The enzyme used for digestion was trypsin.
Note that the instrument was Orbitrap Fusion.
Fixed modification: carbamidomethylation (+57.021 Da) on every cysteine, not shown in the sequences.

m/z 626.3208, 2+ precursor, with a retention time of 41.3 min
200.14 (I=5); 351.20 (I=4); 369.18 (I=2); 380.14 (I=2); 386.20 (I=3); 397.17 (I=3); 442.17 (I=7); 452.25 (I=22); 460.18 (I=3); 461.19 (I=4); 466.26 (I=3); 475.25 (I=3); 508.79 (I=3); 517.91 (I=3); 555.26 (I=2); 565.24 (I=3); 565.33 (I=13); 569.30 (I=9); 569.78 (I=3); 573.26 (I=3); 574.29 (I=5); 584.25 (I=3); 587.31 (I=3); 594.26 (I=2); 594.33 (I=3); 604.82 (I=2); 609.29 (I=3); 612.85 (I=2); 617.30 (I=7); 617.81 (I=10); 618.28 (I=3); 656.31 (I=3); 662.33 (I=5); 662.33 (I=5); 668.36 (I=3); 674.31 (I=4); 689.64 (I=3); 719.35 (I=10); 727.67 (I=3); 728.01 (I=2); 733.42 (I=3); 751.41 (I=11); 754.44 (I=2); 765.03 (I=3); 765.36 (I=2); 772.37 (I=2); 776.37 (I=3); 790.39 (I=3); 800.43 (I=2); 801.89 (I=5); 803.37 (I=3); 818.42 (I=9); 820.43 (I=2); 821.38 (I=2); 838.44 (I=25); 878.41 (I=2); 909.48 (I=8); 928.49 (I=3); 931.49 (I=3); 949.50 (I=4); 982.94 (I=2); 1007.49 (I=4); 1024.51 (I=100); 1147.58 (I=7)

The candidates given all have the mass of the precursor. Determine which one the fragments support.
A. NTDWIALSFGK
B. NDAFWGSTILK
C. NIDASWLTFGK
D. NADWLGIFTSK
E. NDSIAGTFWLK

Select C (NIDASWLTFGK).

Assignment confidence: confident, 99%
Fragment ions: y3 = 351.20, y4 = 452.25, y5 = 565.33, y6 = 751.41, y7 = 838.44, y8 = 909.48, y9 = 1024.51, y10++ = 569.30, y7-H2O = 820.43, b4-NH3 = 397.17, a2 = 200.14, precursor-NH3++ = 617.81, DASW internal = 460.18